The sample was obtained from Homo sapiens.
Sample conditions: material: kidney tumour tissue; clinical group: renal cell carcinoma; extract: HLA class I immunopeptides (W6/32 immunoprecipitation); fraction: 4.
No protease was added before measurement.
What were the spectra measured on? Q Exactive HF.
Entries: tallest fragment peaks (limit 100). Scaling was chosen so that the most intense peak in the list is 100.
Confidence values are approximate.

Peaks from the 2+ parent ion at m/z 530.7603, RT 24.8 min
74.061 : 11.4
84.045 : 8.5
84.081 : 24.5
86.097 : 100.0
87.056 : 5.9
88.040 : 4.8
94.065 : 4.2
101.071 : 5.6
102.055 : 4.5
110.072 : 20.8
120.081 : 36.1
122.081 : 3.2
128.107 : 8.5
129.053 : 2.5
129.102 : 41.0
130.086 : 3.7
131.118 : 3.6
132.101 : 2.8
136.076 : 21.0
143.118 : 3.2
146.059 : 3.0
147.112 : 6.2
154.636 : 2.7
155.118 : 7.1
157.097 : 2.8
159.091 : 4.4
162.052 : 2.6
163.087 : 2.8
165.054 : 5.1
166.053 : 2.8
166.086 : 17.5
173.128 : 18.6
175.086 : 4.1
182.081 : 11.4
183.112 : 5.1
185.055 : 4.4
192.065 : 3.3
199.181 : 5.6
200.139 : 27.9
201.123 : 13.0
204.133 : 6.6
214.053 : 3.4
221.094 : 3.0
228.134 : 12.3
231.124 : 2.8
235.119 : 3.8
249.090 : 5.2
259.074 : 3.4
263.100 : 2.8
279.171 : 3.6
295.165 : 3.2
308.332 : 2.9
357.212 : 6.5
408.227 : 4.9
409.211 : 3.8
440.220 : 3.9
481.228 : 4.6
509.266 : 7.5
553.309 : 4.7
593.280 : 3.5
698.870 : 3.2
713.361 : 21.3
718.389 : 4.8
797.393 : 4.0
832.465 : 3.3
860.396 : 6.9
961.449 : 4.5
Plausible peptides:
#1 VTM[Oxidation]GFTGFGK (0.99)
Modifications: oxidation on M3 | Theoretical neutral mass: 1059.5059 Da | Error: +0.1 ppm | Explained intensity: 36% | Bond coverage: 7 of 9 | Protein match: WD repeat-containing protein 70 (WDR70, Q9NW82) | Location: 23-32 | Order taken from the database: G4-F5, G7-F8
Explained peaks:
- 74.061: Imm-T
- 84.081: Imm-K-NH3
- 120.081: Imm-F
- 129.102: y1-H2O
- 130.086: y1-NH3
- 147.112: y1
- 173.128: a2
- 183.112: b2-H2O
- 201.123: b2
- 204.133: y2
- 408.227: y4
- 481.228: y9 2+
- 509.266: y5
- 713.361: y7
- 860.396: y8
- 961.449: y9